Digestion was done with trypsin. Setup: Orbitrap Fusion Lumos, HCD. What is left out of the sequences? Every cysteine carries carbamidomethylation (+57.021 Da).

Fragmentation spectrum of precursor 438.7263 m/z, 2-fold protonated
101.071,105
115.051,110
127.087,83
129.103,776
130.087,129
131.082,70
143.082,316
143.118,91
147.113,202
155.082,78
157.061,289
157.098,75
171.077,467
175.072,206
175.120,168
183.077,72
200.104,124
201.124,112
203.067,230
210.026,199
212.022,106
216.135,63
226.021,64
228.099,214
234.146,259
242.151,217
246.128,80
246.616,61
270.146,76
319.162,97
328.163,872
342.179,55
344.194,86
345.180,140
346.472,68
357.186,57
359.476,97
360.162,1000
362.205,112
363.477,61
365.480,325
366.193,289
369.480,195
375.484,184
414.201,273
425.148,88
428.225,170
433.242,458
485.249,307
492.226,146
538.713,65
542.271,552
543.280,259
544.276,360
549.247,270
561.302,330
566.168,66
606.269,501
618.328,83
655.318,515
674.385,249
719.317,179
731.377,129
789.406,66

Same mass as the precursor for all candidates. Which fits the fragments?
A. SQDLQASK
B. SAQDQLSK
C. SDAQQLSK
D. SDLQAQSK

D, peptide SDLQAQSK. b and y ions matched in the spectrum: 4 for A, 3 for B, 5 for C and 8 for D.

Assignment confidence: very high, 99%
Fragment matches:
ion	m/z
int QAQ	328.163
y1-H2O	129.103
y4	433.242
y5-NH3	544.276
y5	561.302
y2	234.146
y6	674.385
b2	203.067
a2	175.072
y1	147.113
y3-NH3	345.180
y1-NH3	130.087
y3	362.205
immonium Q	101.071
y3-H2O	344.194
y7	789.406
y2-H2O	216.135